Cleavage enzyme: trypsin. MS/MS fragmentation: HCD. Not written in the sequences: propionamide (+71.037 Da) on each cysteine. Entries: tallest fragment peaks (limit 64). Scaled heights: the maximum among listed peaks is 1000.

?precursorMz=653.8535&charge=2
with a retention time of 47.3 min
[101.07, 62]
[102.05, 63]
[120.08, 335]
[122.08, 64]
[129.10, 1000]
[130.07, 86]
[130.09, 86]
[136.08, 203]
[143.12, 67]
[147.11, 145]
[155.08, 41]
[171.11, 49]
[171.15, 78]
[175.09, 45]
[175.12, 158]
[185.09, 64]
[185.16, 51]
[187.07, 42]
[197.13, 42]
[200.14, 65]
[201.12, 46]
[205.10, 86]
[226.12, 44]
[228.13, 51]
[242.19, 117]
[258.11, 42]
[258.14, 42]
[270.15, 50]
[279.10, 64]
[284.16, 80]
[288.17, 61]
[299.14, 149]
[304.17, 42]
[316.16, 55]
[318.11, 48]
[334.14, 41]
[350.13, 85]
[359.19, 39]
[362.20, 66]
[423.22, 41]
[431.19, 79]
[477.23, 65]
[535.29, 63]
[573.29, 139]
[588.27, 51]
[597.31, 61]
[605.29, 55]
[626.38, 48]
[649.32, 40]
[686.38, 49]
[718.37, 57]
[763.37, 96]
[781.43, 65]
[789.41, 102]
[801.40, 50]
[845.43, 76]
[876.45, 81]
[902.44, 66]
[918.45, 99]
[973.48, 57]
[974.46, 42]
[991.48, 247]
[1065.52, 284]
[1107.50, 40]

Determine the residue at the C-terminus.
K, that is, lysine.

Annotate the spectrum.
Q immonium (101.07); E immonium (102.05); F immonium (120.08); y1-H2O (129.10); y1-NH3 (130.09); y1 (147.11); b2 (242.19); y2-NH3 (258.14); y3 (362.20); y4 (477.23); y10²⁺ (597.31); y5 (605.29); y6 (718.37); y7 (789.41); y8 (918.45); y9 (1065.52)

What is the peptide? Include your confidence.
1) LKFEALQDSQK 0.99

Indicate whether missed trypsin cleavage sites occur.
The number of missed sites is 1: after K2.

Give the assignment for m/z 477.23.
For m/z 477.23, the assignment is y4: the last 4 residues (DSQK), charge 1+.

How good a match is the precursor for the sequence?
The error is -0.3 ppm, given a calculated m/z of 653.8537.

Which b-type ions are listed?
b2.